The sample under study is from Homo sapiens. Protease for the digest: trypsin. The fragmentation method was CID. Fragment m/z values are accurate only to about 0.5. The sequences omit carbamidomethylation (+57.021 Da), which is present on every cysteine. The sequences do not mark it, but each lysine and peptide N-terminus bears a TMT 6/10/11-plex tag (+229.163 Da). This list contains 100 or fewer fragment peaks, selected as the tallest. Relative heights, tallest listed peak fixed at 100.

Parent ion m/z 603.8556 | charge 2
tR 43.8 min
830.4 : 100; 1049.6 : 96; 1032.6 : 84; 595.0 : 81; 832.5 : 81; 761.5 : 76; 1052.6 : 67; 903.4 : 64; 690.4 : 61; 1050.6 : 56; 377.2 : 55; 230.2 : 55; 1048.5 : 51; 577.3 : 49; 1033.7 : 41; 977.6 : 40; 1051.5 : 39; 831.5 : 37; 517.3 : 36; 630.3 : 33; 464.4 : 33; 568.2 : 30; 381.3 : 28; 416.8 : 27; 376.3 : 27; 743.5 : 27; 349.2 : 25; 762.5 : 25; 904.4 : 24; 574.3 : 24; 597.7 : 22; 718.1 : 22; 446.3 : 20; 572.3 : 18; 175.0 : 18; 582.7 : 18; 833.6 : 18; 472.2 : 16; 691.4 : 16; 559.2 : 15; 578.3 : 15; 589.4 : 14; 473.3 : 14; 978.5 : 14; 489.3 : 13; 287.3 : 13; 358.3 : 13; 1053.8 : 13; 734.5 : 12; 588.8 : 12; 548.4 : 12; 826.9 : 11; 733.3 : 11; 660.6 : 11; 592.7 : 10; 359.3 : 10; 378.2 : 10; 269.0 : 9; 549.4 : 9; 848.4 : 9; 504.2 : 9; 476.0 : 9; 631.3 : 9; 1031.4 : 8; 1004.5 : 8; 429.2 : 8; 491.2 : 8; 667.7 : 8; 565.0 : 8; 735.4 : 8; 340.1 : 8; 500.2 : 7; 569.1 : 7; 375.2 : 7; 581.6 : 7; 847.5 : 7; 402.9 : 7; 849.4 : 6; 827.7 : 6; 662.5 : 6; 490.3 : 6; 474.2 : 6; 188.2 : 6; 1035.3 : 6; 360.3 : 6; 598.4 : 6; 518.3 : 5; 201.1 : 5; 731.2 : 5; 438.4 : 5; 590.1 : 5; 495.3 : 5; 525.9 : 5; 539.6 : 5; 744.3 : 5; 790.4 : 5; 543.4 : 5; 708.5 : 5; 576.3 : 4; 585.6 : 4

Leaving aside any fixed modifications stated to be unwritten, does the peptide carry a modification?
None.

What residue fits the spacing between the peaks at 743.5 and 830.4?
The residue matching the gap of 86.9 is serine (S), residue mass 87.0.

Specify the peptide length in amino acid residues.
Length: 9 residues.

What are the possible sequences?
1) FSLLAAAER - 0.99

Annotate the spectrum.
175.0 y1 | 349.2 a1 | 375.2 y3 | 377.2 b1 | 378.2 b1+i | 429.2 y4-NH3 | 446.3 y4 or b2-H2O | 500.2 y5-NH3 | 517.3 y5 | 518.3 y5+i | 559.2 b3-H2O | 577.3 b3 | 578.3 b3+i | 595.0 prec-H2O^2 | 630.3 y6 | 631.3 y6+i | 662.5 a4 | 690.4 b4 | 691.4 b4+i | 743.5 y7 | 744.3 y7+i | 761.5 b5 | 762.5 b5+i | 830.4 y8 | 831.5 y8+i | 832.5 b6 | 833.6 b6+i | 903.4 b7 | 904.4 b7+i | 1004.5 a8 | 1032.6 b8 | 1033.7 b8+i

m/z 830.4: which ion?
The peak at m/z 830.4 is the ion y8, which here means the last 8 residues (SLLAAAER), charge 1+.

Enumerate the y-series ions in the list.
y1, y3, y5, y6, y7 and y8.

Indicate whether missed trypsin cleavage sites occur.
No site was missed.